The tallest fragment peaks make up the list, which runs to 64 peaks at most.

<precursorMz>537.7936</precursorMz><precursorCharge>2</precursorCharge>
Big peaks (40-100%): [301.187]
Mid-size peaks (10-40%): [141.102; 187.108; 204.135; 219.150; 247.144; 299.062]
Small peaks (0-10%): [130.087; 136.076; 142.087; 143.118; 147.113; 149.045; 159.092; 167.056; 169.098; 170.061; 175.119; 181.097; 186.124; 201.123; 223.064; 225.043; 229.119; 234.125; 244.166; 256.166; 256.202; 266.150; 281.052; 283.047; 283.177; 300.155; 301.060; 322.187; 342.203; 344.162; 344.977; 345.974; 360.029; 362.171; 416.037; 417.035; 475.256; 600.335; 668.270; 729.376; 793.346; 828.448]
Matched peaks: y2 = 301.187, a2 = 219.150, b2 = 247.144, y1 = 204.135, y1-NH3 = 187.108, int(VE) = 229.119, y7 = 828.448, b4 = 475.256, int(VE-CO) = 201.123, y5 = 600.335, y1-H2O = 186.124, y6 = 729.376, y2-H2O = 283.177, int(VEL) = 342.203, int(LAD) = 300.155
Proposed peptide: FVVELADPK[Carbamidomethyl]
How sure: moderate, 70%
Alternative assignments: other - very weak, 30%

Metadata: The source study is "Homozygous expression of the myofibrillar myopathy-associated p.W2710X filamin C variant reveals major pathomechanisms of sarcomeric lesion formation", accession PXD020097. Organism: Mus musculus. Recorded for this sample: material: soleus muscle fiber sarcoplasm, laser-microdissected; extract: tryptic digest. Enzyme used for proteolysis: trypsin. Spectrometer: Q Exactive.